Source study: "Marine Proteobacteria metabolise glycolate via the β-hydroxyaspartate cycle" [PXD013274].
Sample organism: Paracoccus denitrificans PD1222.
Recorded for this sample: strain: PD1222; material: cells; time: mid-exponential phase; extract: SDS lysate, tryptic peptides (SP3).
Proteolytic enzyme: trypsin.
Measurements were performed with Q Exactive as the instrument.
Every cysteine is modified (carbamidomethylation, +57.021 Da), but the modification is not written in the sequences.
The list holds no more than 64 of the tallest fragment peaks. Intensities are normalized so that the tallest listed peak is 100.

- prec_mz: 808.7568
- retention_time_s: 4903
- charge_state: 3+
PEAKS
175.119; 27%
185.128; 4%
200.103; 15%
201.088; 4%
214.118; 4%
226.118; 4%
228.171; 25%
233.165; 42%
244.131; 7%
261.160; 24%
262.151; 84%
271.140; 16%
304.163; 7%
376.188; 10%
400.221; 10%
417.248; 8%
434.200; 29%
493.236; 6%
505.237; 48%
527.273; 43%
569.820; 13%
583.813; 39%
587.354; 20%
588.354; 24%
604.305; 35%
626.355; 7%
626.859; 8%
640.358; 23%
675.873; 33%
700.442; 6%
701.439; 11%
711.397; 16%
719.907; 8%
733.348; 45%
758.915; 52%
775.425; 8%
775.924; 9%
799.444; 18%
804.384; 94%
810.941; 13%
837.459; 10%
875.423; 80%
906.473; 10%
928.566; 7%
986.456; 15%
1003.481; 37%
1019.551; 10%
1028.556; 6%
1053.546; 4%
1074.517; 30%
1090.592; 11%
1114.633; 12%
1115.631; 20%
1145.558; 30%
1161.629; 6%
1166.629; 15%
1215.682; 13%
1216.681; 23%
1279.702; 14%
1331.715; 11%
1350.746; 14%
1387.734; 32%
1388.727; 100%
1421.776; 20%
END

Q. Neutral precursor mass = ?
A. A neutral mass of 2423.249 Da follows from (m/z − 1.00728) × 3.

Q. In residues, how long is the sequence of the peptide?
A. Residue count: 23.

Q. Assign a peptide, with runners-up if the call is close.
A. FLDKPHVTDLLAAQAAEVAGDSR, 0.99

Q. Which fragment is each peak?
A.
175.119	y1
262.151	y2
434.200	y4
505.237	y5
604.305	y6
733.348	y7
804.384	y8
875.423	y9
1003.481	y10
1074.517	y11
1145.558	y12
261.160	b2
376.188	b3
837.459	b7
1053.546	b9
527.273	b9++
1166.629	b10
583.813	b10++
1279.702	b11
640.358	b11++
1350.746	b12
675.873	b12++
1421.776	b13
711.397	b13++
775.425	b14++
810.941	b15++
986.456	y10-NH3
493.236	y10-H2O++
244.131	b4-NH3++
233.165	a2
185.128	LA internal
200.103	AQ internal
201.088	AE internal
271.140	AAQ internal
775.924	b14++ iso1

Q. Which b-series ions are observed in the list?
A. b2, b3, b7, b9, b10, b11, b12, b13, b14 and b15.